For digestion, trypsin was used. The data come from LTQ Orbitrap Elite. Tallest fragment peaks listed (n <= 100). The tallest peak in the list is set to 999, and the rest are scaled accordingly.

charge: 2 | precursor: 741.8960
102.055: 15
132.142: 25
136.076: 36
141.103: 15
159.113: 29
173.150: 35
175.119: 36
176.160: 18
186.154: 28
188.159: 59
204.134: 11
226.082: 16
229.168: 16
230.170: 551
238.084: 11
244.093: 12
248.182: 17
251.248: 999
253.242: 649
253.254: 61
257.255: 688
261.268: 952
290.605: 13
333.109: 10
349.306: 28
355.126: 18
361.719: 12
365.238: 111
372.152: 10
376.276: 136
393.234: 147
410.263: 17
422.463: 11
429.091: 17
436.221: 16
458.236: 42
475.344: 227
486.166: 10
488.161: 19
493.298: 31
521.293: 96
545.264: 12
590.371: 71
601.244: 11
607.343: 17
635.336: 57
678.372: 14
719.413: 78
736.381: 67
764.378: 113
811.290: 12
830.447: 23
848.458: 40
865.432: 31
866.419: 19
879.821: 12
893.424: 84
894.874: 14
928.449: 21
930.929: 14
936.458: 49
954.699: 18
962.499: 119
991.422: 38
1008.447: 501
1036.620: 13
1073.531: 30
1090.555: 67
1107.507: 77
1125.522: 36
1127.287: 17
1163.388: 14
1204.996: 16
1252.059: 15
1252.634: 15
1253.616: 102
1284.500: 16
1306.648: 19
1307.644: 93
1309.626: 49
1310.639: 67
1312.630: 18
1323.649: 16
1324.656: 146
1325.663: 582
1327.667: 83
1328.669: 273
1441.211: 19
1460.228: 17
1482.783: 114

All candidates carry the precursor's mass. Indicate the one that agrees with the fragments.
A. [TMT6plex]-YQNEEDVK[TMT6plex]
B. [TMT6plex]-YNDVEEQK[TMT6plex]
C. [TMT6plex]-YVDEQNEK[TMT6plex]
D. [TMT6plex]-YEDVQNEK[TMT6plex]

A
b and y ions that find a matching peak: 14 for A, 4 for B, 5 for C and 5 for D.

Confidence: almost certain, 99%
Fragment assignments: 102.055 (imm(E)), 136.076 (imm(Y)), 230.170 (cleaved tag), 365.238 (a1), 372.152 (internal QNE), 376.276 (y1), 393.234 (b1), 475.344 (y2), 488.161 (internal NEED), 493.298 (a2), 521.293 (b2), 590.371 (y3), 607.343 (a3), 635.336 (b3), 719.413 (y4), 736.381 (a4), 764.378 (b4), 830.447 (y5-H2O), 848.458 (y5), 893.424 (b5), 962.499 (y6), 991.422 (b6-NH3), 1008.447 (b6), 1073.531 (y7-NH3), 1090.555 (y7), 1107.507 (b7), 1482.783 (parent)